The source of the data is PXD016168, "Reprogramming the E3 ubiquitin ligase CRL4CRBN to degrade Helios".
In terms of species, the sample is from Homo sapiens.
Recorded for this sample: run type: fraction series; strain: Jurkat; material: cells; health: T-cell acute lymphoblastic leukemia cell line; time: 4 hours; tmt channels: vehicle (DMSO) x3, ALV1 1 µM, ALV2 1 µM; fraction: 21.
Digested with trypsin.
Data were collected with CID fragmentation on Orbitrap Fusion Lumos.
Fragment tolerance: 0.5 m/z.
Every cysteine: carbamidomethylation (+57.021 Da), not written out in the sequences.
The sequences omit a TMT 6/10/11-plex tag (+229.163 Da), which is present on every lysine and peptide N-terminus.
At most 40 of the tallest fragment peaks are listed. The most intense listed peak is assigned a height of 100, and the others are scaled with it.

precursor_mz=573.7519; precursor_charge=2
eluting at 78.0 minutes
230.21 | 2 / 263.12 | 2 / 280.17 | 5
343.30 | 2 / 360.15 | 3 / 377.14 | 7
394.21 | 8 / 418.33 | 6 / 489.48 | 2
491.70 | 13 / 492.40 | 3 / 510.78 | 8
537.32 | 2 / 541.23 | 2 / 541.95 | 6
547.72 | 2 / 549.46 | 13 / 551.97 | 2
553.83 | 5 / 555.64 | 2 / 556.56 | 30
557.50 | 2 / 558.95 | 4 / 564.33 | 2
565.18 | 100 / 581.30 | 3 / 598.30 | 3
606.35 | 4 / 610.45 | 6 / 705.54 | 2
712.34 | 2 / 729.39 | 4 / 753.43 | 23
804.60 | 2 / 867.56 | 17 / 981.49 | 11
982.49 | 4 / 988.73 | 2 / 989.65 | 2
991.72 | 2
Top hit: GMMGFNNM[Oxidation] - 0.99
Modified residues: oxidation on M8
Molecular formula: C44[13C]4H76N11[15N]O14S3
Theoretical neutral mass: 1145.4871 Da
Mass error: +1.9 ppm
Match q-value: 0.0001
Protein: Signal recognition particle subunit SRP54 (SRP54, P61011)
Order taken from the database: G1-M2
What each peak is: y2 (280.17), y3-NH3 (377.14), y3 (394.21), b2 (418.33), b3 (549.46), precursor-H2O²⁺ (565.18), y5-NH3 (581.30), y5 (598.30), b4 (606.35), y6-NH3 (712.34), y6 (729.39), b5 (753.43), b6 (867.56), b7 (981.49), b7 M+1 (982.49)